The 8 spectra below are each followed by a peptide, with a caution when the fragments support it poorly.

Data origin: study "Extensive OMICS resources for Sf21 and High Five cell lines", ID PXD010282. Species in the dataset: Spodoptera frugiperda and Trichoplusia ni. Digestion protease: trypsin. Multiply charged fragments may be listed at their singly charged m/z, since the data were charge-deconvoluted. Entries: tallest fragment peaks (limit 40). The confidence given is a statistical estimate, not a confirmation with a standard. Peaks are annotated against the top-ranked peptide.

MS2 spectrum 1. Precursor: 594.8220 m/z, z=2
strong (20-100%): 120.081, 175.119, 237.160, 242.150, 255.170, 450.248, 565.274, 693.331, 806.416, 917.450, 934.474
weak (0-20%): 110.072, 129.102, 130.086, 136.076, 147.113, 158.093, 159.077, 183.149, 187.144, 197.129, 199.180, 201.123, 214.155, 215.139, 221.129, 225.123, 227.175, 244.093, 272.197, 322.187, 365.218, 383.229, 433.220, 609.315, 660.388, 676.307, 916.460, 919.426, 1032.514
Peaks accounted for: 175.119 -> y1; 322.187 -> y2; 450.248 -> y3; 565.274 -> y4; 693.331 -> y5; 806.416 -> y6; 934.474 -> y7; 255.170 -> b2; 383.229 -> b3; 158.093 -> y1-17; 433.220 -> y3-17; 676.307 -> y5-17; 916.460 -> y7-18; 917.450 -> y7-17; 237.160 -> b2-18; 365.218 -> b3-18; 227.175 -> a2; 214.155 -> int. LQ-28; 242.150 -> int. LQ; 244.093 -> int. QD; 120.081 -> F immonium
Rank 1: [Formyl]-LLQLQDQFR (85%)
Mods: formylation on the N-terminus; Calculated mass: 1187.6299 Da

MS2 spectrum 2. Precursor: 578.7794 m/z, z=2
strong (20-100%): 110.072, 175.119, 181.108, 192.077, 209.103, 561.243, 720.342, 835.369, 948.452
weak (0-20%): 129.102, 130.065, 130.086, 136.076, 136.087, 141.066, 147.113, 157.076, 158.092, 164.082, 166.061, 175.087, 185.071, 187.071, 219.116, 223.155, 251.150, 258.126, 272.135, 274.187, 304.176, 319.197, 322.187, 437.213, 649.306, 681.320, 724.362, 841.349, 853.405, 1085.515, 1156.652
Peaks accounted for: 175.119 -> y1; 649.306 -> y5; 720.342 -> y6; 835.369 -> y7; 948.452 -> y8; 1085.515 -> y9; 209.103 -> b2; 322.187 -> b3; 437.213 -> b4; 158.092 -> y1-17; 272.135 -> y2-17; 561.243 -> y4-17; 304.176 -> b3-18; 181.108 -> a2; 187.071 -> int. DA; 223.155 -> int. HL-28; 251.150 -> int. HL; 110.072 -> H immonium
Rank 1: AHLDAAW[Dioxidation]ANR (85%)
Mods: dioxidation on W7; Calculated mass: 1155.5421 Da

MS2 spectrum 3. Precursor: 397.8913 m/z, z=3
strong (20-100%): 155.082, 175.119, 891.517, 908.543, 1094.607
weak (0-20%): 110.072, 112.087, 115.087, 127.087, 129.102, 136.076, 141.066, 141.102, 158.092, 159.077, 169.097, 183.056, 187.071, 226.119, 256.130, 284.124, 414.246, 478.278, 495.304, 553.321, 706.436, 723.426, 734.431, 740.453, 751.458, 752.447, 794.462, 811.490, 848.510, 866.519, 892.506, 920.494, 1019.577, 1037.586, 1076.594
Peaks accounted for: 175.119 -> y1; 414.246 -> y4; 740.453 -> y7; 811.490 -> y8; 908.543 -> y9; 1037.586 -> y10; 1094.607 -> y11; 155.082 -> b2; 284.124 -> b3; 158.092 -> y1-17; 553.321 -> y5-17; 723.426 -> y7-17; 794.462 -> y8-17; 891.517 -> y9-17; 1019.577 -> y10-18; 1076.594 -> y11-18; 127.087 -> a2; 256.130 -> a3; 141.102 -> int. PA-28; 159.077 -> int. GE-28; 169.097 -> int. PA; 187.071 -> int. GE; 226.119 -> int. PAG; 495.304 -> int. PAGLR; 112.087 -> R-17 immonium
Rank 1: PGEPAGLRPAAR (99%)
Mods: none; Calculated mass: 1190.6520 Da

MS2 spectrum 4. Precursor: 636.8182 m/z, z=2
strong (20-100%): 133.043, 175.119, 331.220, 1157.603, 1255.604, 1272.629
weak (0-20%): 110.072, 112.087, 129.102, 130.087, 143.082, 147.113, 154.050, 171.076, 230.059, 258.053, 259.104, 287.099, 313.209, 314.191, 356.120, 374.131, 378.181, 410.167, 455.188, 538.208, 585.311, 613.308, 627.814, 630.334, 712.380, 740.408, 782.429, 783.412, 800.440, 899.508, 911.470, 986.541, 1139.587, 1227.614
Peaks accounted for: 175.119 -> y1; 331.220 -> y2; 630.334 -> y5; 800.440 -> y7; 899.508 -> y8; 986.541 -> y9; 1157.603 -> y11; 287.099 -> b3; 374.131 -> b4; 313.209 -> y2-18; 314.191 -> y2-17; 613.308 -> y5-17; 712.380 -> y6-17; 782.429 -> y7-18; 783.412 -> y7-17; 1139.587 -> y11-18; 356.120 -> b4-18; 455.188 -> b5-18; 259.104 -> a3; 627.814 -> p-18^2; 1272.629 -> p; 112.087 -> R-17 immonium
Rank 1: N[Deamidated]GNSVAVSPDRR (99%)
Mods: deamidation on N1; Calculated mass: 1271.6218 Da; Protein match: Rab3 GTPase-activating protein regulatory subunit isoform X1 (LOC118281585, A0A9R0EU52)

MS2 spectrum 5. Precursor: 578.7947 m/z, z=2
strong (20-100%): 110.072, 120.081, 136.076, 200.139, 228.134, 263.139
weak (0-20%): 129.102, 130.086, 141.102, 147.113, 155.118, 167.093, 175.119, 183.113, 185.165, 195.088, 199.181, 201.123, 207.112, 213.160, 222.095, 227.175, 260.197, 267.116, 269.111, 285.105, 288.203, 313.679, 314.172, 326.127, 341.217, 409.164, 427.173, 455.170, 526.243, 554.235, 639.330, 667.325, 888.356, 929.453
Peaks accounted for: none
Rank 1: unassigned

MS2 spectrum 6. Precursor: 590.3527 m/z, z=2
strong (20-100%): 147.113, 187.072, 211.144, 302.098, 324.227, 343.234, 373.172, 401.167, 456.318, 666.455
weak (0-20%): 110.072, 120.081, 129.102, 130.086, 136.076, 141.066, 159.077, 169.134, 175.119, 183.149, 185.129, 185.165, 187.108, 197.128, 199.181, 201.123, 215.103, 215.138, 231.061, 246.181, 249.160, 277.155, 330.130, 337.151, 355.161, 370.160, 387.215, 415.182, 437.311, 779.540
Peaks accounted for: 147.113 -> y1; 246.181 -> y2; 343.234 -> y3; 456.318 -> y4; 666.455 -> y6; 779.540 -> y7; 187.072 -> b2; 302.098 -> b3; 401.167 -> b4; 129.102 -> y1-18; 130.086 -> y1-17; 159.077 -> a2; 373.172 -> a4; 169.134 -> int. PV-28; 183.149 -> int. IP-28; 187.108 -> int. DV-28; 197.128 -> int. PV; 211.144 -> int. IP; 215.103 -> int. DV; 231.061 -> int. DD; 324.227 -> int. IPI; 330.130 -> int. DDV; 437.311 -> int. IPIL
Rank 1: ADDVIPILPVK (99%)
Mods: none; Calculated mass: 1178.6911 Da

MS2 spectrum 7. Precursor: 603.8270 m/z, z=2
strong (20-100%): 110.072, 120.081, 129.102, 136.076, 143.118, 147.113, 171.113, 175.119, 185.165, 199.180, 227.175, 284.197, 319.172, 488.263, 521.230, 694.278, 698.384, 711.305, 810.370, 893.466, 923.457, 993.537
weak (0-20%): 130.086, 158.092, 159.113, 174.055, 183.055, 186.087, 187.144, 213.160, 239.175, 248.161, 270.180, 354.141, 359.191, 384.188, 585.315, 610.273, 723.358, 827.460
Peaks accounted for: 175.119 -> y1; 319.172 -> y3; 521.230 -> y5; 711.305 -> y6; 810.370 -> y7; 923.457 -> y8; 171.113 -> b2; 284.197 -> b3; 158.092 -> y1-17; 694.278 -> y6-17; 143.118 -> a2; 185.165 -> int. IV-28; 199.180 -> int. LL-28; 213.160 -> int. IV; 227.175 -> int. LL
Rank 1: GLLIVW[Trp->Kynurenin]SDGSR (90%)
Mods: oxidation to kynurenine on W6; Calculated mass: 1205.6404 Da

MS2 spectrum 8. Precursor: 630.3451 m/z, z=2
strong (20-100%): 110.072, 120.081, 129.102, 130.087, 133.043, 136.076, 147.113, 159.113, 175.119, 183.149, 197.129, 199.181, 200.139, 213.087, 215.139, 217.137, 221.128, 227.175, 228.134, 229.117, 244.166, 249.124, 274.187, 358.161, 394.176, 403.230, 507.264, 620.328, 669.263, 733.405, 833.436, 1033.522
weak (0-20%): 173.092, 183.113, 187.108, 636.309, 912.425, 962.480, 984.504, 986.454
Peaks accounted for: 147.113 -> y1; 833.436 -> y8; 962.480 -> y9; 1033.522 -> y10; 227.175 -> b2; 129.102 -> y1-18; 130.087 -> y1-17; 199.181 -> a2
Rank 1: LLAESDVNTGLK (90%)
Mods: none; Calculated mass: 1258.6769 Da